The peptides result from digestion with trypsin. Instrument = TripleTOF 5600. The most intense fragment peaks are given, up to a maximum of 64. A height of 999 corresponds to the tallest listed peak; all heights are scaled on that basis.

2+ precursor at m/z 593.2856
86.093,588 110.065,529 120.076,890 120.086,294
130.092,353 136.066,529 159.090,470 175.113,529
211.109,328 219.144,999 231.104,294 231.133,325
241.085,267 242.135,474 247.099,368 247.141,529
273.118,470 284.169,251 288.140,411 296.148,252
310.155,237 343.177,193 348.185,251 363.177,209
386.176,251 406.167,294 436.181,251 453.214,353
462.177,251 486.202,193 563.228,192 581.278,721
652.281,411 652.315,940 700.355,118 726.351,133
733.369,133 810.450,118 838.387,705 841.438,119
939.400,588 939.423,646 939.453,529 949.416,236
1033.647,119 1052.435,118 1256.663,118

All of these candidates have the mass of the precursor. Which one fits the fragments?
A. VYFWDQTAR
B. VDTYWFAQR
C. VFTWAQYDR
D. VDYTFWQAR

Answer: C

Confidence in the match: high
Peak assignments: 159.09 (imm. W); 247.14 (b2); 273.12 (y2-NH3); 348.19 (b3); 436.18 (y3-NH3); 453.21 (y3); 581.28 (y4); 652.32 (y5); 733.37 (b6); 838.39 (y6); 939.42 (y7)